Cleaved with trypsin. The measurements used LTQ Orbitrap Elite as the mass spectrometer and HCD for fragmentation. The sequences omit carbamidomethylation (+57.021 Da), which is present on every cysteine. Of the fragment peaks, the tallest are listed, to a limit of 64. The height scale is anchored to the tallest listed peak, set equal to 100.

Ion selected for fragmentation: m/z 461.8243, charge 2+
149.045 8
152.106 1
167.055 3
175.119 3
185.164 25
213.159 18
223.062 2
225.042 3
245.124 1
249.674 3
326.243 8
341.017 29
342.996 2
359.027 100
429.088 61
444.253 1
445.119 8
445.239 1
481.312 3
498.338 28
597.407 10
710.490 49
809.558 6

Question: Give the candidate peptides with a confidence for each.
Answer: IVLVPILR (99%)

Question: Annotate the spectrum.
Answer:
710.490 y_6
498.338 y_4
185.164 a_2
213.159 b_2
597.407 y_5
326.243 b_3
809.558 y_7
175.119 y_1
249.674 y_4²⁺
481.312 y_4-NH3

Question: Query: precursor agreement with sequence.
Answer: Calculated m/z: 461.8260; error: -3.8 ppm.

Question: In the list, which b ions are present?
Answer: b2 and b3.